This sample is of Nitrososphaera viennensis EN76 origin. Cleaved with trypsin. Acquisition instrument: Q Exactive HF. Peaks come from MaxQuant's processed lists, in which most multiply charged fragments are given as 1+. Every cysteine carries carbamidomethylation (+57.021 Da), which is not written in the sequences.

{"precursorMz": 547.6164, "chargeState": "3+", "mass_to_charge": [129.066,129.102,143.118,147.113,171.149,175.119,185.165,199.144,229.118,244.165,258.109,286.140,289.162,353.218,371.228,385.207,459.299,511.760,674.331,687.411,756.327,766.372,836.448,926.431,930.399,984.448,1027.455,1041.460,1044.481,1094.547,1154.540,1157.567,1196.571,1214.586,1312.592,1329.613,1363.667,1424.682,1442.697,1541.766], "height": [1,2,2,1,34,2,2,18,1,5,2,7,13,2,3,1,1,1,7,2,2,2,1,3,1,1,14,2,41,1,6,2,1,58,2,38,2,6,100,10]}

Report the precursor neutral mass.
M = (m/z − 1.00728) × 3 = 1639.827 Da.

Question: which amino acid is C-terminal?
R, arginine.

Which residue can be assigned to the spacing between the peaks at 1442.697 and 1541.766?
The gap is 99.069, which matches valine (V), residue mass 99.068.

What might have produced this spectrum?
VVLDGIPASDRNDGGR
Match probability: 99%
Also possible: none found

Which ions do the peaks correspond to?
171.149 a2, 175.119 y1, 199.144 b2, 229.118 LD internal, 286.140 LDG internal, 289.162 y3, 385.207 VLDG internal, 674.331 y6, 930.399 y9-NH3, 1027.455 y10-NH3, 1044.481 y10, 1157.567 y11, 1196.571 y12-H2O, 1214.586 y12, 1312.592 y13-NH3, 1329.613 y13, 1424.682 y14-H2O, 1442.697 y14, 1541.766 y15

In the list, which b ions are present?
b2.

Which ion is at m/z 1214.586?
The m/z 1214.586 peak is y12, meaning the last 12 residues (GIPASDRNDGGR), charge 1+.

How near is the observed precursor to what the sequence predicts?
Theoretical m/z = 547.6165, thus error = -0.3 ppm.